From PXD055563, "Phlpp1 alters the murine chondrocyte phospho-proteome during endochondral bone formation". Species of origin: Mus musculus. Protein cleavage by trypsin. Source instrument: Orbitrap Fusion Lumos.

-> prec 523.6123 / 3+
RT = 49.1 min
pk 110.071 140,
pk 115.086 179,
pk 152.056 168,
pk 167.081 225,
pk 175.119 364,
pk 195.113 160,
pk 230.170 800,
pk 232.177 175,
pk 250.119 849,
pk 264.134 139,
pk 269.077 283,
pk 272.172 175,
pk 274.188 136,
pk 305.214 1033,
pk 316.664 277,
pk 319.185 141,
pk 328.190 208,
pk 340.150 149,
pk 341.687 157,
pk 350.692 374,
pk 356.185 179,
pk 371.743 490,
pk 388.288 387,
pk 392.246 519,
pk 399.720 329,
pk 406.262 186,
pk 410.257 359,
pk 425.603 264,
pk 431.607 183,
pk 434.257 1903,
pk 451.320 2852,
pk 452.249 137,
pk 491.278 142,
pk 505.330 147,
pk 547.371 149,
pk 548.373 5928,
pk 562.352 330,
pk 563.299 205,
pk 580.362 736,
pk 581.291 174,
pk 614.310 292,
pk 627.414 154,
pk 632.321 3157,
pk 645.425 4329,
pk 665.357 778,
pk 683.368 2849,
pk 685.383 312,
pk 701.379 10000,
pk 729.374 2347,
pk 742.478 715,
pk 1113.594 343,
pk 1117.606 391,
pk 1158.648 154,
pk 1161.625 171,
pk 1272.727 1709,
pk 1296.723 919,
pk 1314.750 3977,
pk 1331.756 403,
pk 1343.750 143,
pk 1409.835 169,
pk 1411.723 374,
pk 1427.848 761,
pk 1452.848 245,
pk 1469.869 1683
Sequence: [+304.2071]-EES[+79.9663]PPPPK[+304.2071]
Match confidence: 0.99
Mods: a TMTpro tag on the N-terminus, phosphorylation on S3 and a TMTpro tag on K8
Calculated monoisotopic mass: 1567.8144 Da
Bonds covered: 6 of 7
From protein: RNA binding motif protein 6 (Rbm6, S4R1W5)
Residues: 886-893
Taxon: Mus musculus
Stretches of unproven order: S3-P4
Identified fragments:
451.320 → y1
548.373 → y2
645.425 → y3
742.478 → y4
371.743 → y4++
434.257 → b1
563.299 → b2
627.414 → y3-H2O
632.321 → b3-H3PO4
729.374 → b4-H3PO4
406.262 → a1
305.214 → cleaved tag